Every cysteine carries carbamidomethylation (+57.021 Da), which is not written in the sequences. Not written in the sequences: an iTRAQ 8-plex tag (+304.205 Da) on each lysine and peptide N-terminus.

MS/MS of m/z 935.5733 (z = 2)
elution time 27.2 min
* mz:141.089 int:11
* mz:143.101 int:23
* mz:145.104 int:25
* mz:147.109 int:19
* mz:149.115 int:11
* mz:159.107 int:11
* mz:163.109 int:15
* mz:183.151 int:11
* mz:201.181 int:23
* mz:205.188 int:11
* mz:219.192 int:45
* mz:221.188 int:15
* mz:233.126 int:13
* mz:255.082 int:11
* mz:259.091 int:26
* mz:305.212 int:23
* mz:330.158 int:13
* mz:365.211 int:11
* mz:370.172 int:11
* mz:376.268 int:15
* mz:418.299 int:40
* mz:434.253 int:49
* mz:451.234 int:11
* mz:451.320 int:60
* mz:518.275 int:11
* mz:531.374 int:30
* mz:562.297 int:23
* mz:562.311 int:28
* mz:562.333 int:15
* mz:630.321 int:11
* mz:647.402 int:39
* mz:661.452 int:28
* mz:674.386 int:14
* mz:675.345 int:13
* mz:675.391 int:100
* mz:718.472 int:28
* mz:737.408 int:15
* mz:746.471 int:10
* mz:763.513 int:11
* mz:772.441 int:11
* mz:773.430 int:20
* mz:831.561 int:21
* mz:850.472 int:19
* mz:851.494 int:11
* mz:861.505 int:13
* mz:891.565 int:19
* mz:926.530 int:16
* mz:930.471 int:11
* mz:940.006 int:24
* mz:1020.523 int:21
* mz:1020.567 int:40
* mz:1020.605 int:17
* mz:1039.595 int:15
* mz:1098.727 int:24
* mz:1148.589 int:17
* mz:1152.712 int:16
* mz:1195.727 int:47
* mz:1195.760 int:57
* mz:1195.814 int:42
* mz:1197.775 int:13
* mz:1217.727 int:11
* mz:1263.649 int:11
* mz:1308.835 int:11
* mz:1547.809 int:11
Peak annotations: 675.391 = b3, 451.320 = y1, 1195.760 = y9, 434.253 = b1, 647.402 = a3, 562.311 = b2, 661.452 = y3, 718.472 = y4, 1098.727 = y8, 305.212 = tag ion, 831.561 = y5, 926.530 = b6, 1152.712 = b8, 1039.595 = b7, 851.494 = b5-18, 1308.835 = y10, 772.441 = b4
Peptide: EQLPPGILGPIK
Assignment confidence: almost certain, 99%
Mods: only the fixed ones
Elemental formula: C73[13C]14H148N20[15N]2O22
Monoisotopic mass: 1869.1549 Da
Precursor error: -12.2 ppm
Share of listed intensity explained: 38%

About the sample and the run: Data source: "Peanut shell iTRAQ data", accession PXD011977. Biological source: Arachis hypogaea. Peptides were produced with trypsin as the protease. The peptides were measured on TripleTOF 5600.